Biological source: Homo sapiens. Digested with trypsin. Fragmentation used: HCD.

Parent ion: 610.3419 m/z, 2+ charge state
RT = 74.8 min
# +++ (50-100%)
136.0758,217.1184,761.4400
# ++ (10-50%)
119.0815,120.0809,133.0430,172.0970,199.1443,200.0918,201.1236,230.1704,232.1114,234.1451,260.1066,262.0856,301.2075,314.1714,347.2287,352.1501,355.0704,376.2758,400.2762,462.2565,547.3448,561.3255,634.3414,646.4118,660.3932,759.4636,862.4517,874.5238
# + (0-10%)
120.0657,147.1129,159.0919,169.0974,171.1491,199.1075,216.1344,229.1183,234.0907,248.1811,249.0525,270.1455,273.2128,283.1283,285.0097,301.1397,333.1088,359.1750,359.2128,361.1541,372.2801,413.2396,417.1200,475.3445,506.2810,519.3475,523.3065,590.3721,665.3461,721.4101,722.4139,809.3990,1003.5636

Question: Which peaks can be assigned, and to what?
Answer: {"120.0657": "y1", "120.0809": "imm. F", "199.1075": "y2-H2O", "217.1184": "y2", "230.1704": "cleaved tag", "273.2128": "a1", "301.2075": "b1", "372.2801": "a2", "400.2762": "b2", "519.3475": "a3", "547.3448": "b3", "646.4118": "b4", "761.4400": "b5", "874.5238": "b6", "1003.5636": "b7"}

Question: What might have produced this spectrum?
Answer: [TMT6plex]-AVFVDLEPT - firm, 99%

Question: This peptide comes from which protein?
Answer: Tubulin alpha-1A chain (TUBA1A, Q71U36), residues 65 to 73; number of other genes with the same peptide: 5.

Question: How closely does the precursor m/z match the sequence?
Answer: The error is -0.5 ppm relative to the theoretical m/z of 610.3422.

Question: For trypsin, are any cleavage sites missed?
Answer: Missed sites: 0.

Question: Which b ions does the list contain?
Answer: b1, b2, b3, b4, b5, b6 and b7.